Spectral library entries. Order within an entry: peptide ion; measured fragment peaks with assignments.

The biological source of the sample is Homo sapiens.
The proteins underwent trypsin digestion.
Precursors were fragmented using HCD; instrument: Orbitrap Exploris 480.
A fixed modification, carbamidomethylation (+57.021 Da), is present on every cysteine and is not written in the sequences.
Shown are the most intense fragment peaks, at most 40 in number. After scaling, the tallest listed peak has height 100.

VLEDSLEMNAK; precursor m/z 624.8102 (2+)
120.081 12, 126.055 4, 129.103 8 [y1-H2O]
136.076 26, 147.113 10 [y1], 159.077 5
159.092 11, 166.087 9, 169.133 5
185.165 100 [a2], 197.128 7, 201.125 6 [y2-NH3]
213.160 34 [b2], 215.139 14 [int(LE-CO)], 221.085 7
229.119 5, 235.071 11, 243.108 9
243.135 14 [int(LE)], 266.152 9, 332.108 5 [int(EDS)]
332.194 11 [y3], 358.163 6 [int(LED)], 365.221 8
427.181 6, 445.193 5 [int(LEDS)], 463.235 19 [y4]
574.246 7, 575.256 5 [y5-NH3], 592.275 17 [y5]
606.840 6, 705.363 10 [y6], 792.395 24 [y7]
890.385 5 [y8-NH3], 907.421 39 [y8], 1018.456 5 [y9-H2O]
1019.472 4, 1036.464 66 [y9], 1149.552 12 [y10]
1150.573 5
Conf.: near certain, 99%

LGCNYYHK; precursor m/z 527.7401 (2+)
120.081 21, 129.103 27 [y1-H2O], 130.087 22 [y1-NH3]
133.043 25 [Imm-C(cam)], 136.076 15 [Imm-Y], 143.118 14 [a2]
147.113 22 [y1], 157.097 21, 171.113 21 [b2]
175.120 10, 183.114 12, 201.123 100
204.135 19, 229.118 45, 244.166 10
266.160 18 [y2-H2O], 284.172 25 [y2], 286.141 12
333.176 12, 434.228 32, 442.689 11 [y6(2+)]
447.239 13 [y3], 471.201 17 [y7(2+)], 597.296 9
610.299 15 [y4], 620.304 9, 698.342 17
724.349 16 [y5], 769.367 10, 795.299 11
813.305 9, 826.391 91, 827.409 35
829.405 11, 884.381 13 [y6], 937.433 12
941.391 53 [y7], 954.433 40, 955.423 49
956.447 20
Conf.: near certain, 99%

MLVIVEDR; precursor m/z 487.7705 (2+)
120.081 34, 129.102 18, 130.086 13
136.075 54, 146.060 6, 147.076 14
147.114 21, 159.078 11, 159.113 11
169.098 7, 172.116 17, 175.119 26 [y1]
183.149 9, 185.166 16 [int(LV-CO)], 187.108 10
201.123 10, 211.145 6, 213.160 11 [int(LV)]
215.139 8, 217.112 7, 217.137 100 [a2]
244.131 7, 245.133 42 [b2], 250.119 10
260.199 7, 278.154 7, 290.149 11 [y2]
344.204 13 [b3], 382.222 10, 395.161 7
424.098 6, 430.752 12, 518.256 30 [y4]
614.330 10, 631.338 61 [y5], 698.347 13
712.434 9, 730.412 76 [y6], 763.438 11
843.501 21 [y7]
Conf.: near certain, 99%

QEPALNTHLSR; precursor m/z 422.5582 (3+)
120.081 47, 129.067 21, 129.103 50
130.086 22, 131.118 28, 136.076 86
141.102 37, 143.118 23, 147.114 58
158.093 23 [y1-NH3], 169.098 48, 175.120 39 [y1]
183.114 22, 195.077 24, 200.140 38
212.104 40, 213.087 22, 218.148 21
230.113 24 [a2], 262.151 27 [y2], 328.877 21
336.859 38 [y9(3+)], 360.418 20, 420.743 19 [y7(2+)]
442.812 19, 456.257 33 [y8(2+)], 473.310 45
486.308 23, 504.784 42 [y9(2+)], 512.296 30 [y4]
603.346 100, 617.366 33, 713.392 31
727.391 46 [y6], 731.400 30, 772.395 24
840.463 26 [y7], 911.512 32 [y8]
Conf.: near certain, 99%